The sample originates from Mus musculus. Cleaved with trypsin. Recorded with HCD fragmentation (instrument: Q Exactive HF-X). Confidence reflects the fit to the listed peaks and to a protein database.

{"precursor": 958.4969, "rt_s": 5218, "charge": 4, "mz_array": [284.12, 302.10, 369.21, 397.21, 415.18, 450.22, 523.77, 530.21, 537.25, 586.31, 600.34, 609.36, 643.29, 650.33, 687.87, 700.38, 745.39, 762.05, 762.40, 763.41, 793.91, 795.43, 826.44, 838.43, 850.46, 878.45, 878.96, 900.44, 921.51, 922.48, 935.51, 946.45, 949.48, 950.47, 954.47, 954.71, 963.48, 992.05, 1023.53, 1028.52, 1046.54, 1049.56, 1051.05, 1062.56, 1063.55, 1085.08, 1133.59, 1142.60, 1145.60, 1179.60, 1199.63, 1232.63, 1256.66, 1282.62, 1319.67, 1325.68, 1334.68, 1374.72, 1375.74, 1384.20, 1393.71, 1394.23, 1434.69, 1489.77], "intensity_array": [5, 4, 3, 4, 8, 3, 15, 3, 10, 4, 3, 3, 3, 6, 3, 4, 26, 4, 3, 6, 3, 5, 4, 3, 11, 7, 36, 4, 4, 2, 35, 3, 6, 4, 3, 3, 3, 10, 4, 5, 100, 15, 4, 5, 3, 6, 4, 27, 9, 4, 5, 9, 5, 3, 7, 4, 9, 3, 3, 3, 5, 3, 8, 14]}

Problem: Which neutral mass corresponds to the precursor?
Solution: Subtract 1.00728 from the m/z and multiply the result by 4: 3829.958 Da.

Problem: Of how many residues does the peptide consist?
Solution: 36 residues long.

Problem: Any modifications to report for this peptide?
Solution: No, none to report.

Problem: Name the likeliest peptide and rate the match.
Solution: AYQIRGHHVAQLDPLGILDADLDSSVPADIISSTDK, probability 0.99

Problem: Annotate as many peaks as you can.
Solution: 284.12 -> int(PAD), 302.10 -> int(DAD), 415.18 -> int(LDAD), 450.22 -> y4, 523.77 -> y10++, 537.25 -> y5, 586.31 -> b16+++, 609.36 -> int(PLGILD), 650.33 -> y6, 687.87 -> b12++, 745.39 -> b13++, 762.05 -> b21+++, 763.41 -> y7, 793.91 -> b14++, 826.44 -> b7, 850.46 -> b15++, 878.45 -> y8, 878.96 -> b16++, 935.51 -> b17++, 946.45 -> b8-NH3, 949.48 -> y9, 963.48 -> b8, 992.05 -> b18++, 1023.53 -> b29+++, 1028.52 -> y10-H2O, 1046.54 -> y10, 1049.56 -> b19++, 1062.56 -> b9, 1085.08 -> b20++, 1133.59 -> b10, 1142.60 -> b21++, 1145.60 -> y11, 1199.63 -> y34+++, 1232.63 -> y12, 1256.66 -> b23++, 1319.67 -> y13, 1334.68 -> b25-H2O++, 1374.72 -> b12, 1384.20 -> b26-H2O++, 1434.69 -> y14, 1489.77 -> b13

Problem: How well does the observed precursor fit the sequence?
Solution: Referenced to the computed m/z of 958.4944, the error is +2.6 ppm.